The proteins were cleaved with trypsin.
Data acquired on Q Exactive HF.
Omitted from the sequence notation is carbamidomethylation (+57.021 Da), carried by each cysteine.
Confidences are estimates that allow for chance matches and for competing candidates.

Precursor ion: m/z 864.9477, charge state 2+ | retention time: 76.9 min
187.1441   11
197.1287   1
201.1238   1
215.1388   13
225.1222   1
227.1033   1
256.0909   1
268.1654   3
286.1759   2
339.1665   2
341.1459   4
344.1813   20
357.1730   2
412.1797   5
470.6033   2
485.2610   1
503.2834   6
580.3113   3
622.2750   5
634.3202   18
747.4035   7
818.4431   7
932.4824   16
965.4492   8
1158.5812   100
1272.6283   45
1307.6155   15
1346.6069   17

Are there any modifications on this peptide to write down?
Negative.

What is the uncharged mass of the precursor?
1727.881 Da = 2 × (m/z − 1.00728).

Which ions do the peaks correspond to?
y4 503.2834 | y5 +M 634.3202 | y6 +I 747.4035 | y7 +A 818.4431 | y8 +N 932.4824 | y10 +PE 1158.5812 | y11 +N 1272.6283 | b2 +TL 215.1388 | b3 +E 344.1813 | b2-H2O 197.1287 | b9-NH3 965.4492 | a2 187.1441 | internal-PE 227.1033 | internal-NPE 341.1459 | internal-PENA 412.1797

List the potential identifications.
TLEINPENAIMNELK
Confidence in the match: near certain, 99%

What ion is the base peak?
The ion y10 gives the peak at m/z 1158.5812; it corresponds to the last 10 residues (PENAIMNELK), charge 1+.

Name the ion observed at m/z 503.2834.
m/z 503.2834: y4, the last 4 residues (NELK), charge 1+.

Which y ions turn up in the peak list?
y4, y5, y6, y7, y8, y10 and y11.

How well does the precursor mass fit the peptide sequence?
Error +2.6 ppm vs. calculated m/z 864.9455.